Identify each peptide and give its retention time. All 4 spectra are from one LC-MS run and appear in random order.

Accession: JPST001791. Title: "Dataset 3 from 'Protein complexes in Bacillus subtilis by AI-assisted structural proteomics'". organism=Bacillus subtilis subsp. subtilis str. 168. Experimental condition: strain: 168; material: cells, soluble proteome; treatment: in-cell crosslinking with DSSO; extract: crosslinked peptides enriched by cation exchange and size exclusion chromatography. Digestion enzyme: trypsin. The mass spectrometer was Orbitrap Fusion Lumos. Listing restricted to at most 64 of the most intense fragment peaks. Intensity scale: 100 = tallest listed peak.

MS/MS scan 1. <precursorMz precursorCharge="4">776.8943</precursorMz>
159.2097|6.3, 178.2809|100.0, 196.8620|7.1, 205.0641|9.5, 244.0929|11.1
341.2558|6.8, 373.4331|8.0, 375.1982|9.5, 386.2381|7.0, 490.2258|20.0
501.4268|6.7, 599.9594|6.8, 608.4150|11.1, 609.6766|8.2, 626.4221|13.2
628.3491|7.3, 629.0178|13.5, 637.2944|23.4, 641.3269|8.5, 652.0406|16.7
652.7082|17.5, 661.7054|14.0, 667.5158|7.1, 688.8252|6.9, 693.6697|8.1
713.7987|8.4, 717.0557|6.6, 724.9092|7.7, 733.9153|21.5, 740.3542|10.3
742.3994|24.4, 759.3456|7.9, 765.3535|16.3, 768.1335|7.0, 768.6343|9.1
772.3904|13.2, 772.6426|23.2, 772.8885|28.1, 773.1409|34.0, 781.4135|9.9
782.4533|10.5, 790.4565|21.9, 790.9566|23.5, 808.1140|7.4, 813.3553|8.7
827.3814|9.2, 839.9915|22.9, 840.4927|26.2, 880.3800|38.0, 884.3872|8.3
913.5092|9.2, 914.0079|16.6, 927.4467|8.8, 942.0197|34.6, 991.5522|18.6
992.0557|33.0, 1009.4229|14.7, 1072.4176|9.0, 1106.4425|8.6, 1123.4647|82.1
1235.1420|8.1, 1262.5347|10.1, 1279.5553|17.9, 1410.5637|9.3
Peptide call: KVILTAPGKNEDVTIVM[Oxidation]GVNEDQFDAER (prob. 99%)
Fragment assignments: 375.1982 y3 | 490.2258 y4 | 637.2944 y5 | 765.3535 y6 | 880.3800 y7 | 1009.4229 y8 | 1123.4647 y9 | 1279.5553 y11 | 713.7987 y12++ | 341.2558 b3 | 626.4221 b6 | 733.9153 b14++ | 790.4565 b15++ | 839.9915 b16++ | 913.5092 b17++ | 942.0197 b18++ | 628.3491 b18+++ | 991.5522 b19++ | 742.3994 b21+++ | 1106.4425 y9-NH3 | 1262.5347 y11-NH3 | 608.4150 b6-H2O | 724.9092 b14-H2O++ | 772.3904 precursor-H2O++++ | 772.6426 precursor-NH3++++ | 205.0641 int M[Oxidation]G | 244.0929 int NE | 772.8885 precursor-NH3++++ M+1 | 773.1409 precursor-NH3++++ M+2 | 790.9566 b15++ M+1 | 840.4927 b16++ M+1 | 914.0079 b17++ M+1 | 992.0557 b19++ M+1
RT: 47.0 min

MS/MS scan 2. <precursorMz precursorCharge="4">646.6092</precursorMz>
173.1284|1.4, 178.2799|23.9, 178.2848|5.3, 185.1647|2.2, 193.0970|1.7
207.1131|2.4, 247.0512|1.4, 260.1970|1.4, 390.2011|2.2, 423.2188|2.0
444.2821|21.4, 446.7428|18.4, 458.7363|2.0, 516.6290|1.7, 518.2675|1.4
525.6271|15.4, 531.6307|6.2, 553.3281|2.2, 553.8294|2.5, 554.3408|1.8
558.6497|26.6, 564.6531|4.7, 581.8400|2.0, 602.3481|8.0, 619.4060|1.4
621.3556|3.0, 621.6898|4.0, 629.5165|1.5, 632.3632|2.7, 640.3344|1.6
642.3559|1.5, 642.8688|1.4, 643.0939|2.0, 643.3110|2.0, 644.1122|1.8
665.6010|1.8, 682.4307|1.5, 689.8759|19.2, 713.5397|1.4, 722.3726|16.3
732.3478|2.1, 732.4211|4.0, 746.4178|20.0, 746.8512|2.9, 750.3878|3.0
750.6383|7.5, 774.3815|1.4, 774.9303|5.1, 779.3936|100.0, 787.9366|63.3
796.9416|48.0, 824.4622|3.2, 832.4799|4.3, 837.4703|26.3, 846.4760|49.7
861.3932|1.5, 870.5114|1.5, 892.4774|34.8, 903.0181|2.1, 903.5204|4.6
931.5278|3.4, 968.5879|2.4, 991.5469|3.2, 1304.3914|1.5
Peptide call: RNIGIVTTLHGTDITVLGYDPSLK (prob. 99%)
Fragment assignments: 260.1970 y2 | 444.2821 y4 | 722.3726 y6 | 779.3936 y7 | 390.2011 y7++ | 892.4774 y8 | 446.7428 y8++ | 991.5469 y9 | 554.3408 b5 | 968.5879 b9 | 553.3281 b10++ | 581.8400 b11++ | 632.3632 b12++ | 689.8759 b13++ | 746.4178 b14++ | 796.9416 b15++ | 531.6307 b15+++ | 846.4760 b16++ | 564.6531 b16+++ | 903.0181 b17++ | 602.3481 b17+++ | 931.5278 b18++ | 621.3556 b18+++ | 787.9366 b15-H2O++ | 837.4703 b16-H2O++ | 642.3559 precursor-NH3++++ | 553.8294 b10++ M+1 | 621.6898 b18+++ M+1 | 903.5204 b17++ M+1
RT: 59.4 min

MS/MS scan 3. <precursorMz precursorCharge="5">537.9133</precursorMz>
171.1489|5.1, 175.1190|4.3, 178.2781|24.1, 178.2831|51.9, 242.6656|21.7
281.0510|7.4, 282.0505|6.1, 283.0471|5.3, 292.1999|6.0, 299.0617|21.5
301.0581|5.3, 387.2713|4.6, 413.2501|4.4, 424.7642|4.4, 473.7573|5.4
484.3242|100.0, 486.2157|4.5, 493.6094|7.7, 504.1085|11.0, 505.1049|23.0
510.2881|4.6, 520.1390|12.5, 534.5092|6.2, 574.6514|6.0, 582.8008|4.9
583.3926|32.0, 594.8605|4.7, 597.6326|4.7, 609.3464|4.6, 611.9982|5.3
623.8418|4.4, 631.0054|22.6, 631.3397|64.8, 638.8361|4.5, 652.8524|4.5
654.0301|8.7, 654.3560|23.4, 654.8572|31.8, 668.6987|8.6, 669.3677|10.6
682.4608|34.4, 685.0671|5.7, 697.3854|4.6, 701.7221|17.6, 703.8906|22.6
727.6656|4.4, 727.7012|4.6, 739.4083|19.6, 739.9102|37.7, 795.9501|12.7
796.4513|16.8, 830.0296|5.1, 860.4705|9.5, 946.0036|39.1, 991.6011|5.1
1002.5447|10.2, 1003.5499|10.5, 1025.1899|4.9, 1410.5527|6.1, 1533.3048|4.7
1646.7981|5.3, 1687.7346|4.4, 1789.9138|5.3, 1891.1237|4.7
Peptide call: IITHPHVHLGMAVALENGLVVPVIR (prob. 99%)
Fragment assignments: 175.1190 y1 | 387.2713 y3 | 484.3242 y4 | 242.6656 y4++ | 583.3926 y5 | 292.1999 y5++ | 682.4608 y6 | 654.3560 b12++ | 703.8906 b13++ | 739.4083 b14++ | 795.9501 b15++ | 860.4705 b16++ | 611.9982 b17+++ | 946.0036 b18++ | 631.0054 b18+++ | 1002.5447 b19++ | 668.6987 b19+++ | 701.7221 b20+++ | 534.5092 precursor-NH3^5 | 654.8572 b12++ M+1 | 796.4513 b15++ M+1
RT: 61.7 min

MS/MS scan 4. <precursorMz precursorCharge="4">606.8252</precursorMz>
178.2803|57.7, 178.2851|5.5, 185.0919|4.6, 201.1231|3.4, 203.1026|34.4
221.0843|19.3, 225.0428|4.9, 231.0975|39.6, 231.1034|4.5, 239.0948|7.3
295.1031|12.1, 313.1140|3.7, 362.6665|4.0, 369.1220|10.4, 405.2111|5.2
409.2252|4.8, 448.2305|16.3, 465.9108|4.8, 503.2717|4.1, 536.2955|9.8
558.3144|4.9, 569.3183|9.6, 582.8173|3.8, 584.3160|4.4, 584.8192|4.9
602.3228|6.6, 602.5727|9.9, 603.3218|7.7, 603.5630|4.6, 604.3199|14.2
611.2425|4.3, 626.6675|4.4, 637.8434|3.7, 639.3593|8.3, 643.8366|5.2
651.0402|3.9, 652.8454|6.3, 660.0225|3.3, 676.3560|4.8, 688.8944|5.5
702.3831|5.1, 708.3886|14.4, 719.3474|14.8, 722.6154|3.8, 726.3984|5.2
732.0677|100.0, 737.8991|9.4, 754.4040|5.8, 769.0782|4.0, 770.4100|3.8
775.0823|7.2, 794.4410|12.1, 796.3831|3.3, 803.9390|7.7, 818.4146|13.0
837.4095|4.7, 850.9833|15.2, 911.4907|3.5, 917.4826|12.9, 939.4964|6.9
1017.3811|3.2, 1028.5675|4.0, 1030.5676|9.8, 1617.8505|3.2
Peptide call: TEAGDHLLIAVHHLVVDGVSWR (prob. 99%)
Fragment assignments: 448.2305 y3 | 604.3199 y5 | 719.3474 y6 | 818.4146 y7 | 917.4826 y8 | 1030.5676 y9 | 584.3160 y10++ | 652.8454 y11++ | 702.3831 y12++ | 737.8991 y13++ | 794.4410 y14++ | 850.9833 y15++ | 651.0402 y17+++ | 708.3886 y19+++ | 732.0677 y20+++ | 775.0823 y21+++ | 231.0975 b2 | 611.2425 b6 | 362.6665 b7++ | 837.4095 b8 | 754.4040 b14++ | 503.2717 b14+++ | 803.9390 b15++ | 536.2955 b15+++ | 569.3183 b16+++ | 939.4964 b18++ | 626.6675 b18+++ | 643.8366 y11-H2O++ | 203.1026 a2 | 602.3228 precursor-H2O++++ | 602.5727 precursor-NH3++++ | 584.8192 y10++ M+1
RT: 66.1 min